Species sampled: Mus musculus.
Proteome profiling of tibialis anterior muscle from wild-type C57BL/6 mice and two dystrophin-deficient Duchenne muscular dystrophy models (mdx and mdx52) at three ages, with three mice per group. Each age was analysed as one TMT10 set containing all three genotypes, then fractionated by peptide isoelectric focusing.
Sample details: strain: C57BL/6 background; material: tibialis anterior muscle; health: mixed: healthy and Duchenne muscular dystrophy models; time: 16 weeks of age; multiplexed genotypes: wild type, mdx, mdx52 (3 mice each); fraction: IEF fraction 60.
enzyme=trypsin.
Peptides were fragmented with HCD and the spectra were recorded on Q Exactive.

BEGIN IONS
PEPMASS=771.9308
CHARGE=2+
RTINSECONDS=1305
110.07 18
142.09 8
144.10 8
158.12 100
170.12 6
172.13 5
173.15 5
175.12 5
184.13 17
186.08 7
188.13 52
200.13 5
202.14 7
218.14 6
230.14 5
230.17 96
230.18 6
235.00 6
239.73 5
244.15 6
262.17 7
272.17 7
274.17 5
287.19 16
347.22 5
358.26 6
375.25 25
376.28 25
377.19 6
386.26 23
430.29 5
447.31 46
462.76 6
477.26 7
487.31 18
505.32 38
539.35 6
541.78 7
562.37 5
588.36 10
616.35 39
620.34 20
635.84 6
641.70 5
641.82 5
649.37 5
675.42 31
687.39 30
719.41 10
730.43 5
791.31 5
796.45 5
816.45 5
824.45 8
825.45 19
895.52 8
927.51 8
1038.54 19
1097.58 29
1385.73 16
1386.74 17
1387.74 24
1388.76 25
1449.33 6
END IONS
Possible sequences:
* (+229.16)-GVTEAHVDQ(+0.98)K(+229.16)	99%
Mods: a TMT 6/10/11-plex tag on the N-terminus, deamidation on Q9 and a TMT 6/10/11-plex tag on K10
Formula: C61[13C]8H113N15[15N]2O22
Precursor mass error: +1.0 ppm
Backbone bonds with an ion: 9 of 9
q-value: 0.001
Protein: Glutamine amidotransferase-like class 1 domain-containing protein 3, mitochondrial (Gatd3, Q9D172)
Location: 222-231
Observed mass: 1541.847 Da
Peaks accounted for:
m/z 376.28: y1 +K(+229.16)
m/z 505.32: y2 +Q(+0.98)
m/z 620.34: y3 +D
m/z 719.41: y4 +V
m/z 927.51: y6 +AH
m/z 287.19: b1 +(+229.16)-G
m/z 386.26: b2 +V
m/z 487.31: b3 +T
m/z 616.35: b4 +E
m/z 687.39: b5 +A
m/z 824.45: b6 +H
m/z 1038.54: b8 +VD
m/z 358.26: a2
m/z 588.36: a4
m/z 796.45: a6
m/z 110.07: imm(H)
m/z 230.17: whole tag